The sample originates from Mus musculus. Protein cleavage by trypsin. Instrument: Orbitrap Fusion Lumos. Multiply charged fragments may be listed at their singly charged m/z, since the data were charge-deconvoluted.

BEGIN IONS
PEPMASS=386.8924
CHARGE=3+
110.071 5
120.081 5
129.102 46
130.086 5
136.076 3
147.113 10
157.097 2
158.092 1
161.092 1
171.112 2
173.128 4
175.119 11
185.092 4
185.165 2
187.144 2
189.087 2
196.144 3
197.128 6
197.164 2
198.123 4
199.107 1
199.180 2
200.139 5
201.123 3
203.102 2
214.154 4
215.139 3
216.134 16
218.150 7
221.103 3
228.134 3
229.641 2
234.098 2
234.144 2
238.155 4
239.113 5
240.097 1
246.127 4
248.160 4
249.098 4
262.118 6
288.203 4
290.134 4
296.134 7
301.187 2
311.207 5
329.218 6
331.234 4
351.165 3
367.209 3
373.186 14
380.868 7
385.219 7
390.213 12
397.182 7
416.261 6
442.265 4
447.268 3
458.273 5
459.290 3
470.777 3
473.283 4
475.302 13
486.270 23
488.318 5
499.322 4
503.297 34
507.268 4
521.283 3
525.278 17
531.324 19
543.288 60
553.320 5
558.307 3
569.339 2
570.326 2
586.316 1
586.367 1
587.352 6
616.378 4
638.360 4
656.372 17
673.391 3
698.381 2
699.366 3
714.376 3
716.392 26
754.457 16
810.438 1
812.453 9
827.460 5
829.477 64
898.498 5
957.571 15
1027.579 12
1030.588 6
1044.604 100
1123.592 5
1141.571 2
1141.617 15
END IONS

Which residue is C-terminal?
Lysine [K].

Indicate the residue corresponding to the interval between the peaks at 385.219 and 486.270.
The distance between the peaks is 101.051, which fits the residue mass of threonine (T), 101.048.

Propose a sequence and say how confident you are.
1) KFNILGTHTK - 99%

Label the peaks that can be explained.
y5 543.29 | y1-H2O 129.10 | b4 503.30 | y4 486.27 | y6 656.37 | y5-H2O 525.28 | b3-NH3 373.19 | a4 475.30 | b3 390.21 | y1 147.11 | y3 385.22 | int GTHT 397.18 | int GTH 296.13 | immonium H 110.07 | immonium F 120.08 | y1-NH3 130.09 | y6-H2O 638.36 | b5 616.38 | y2 248.16 | y3-H2O 367.21

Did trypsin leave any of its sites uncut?
1 missed, following K1.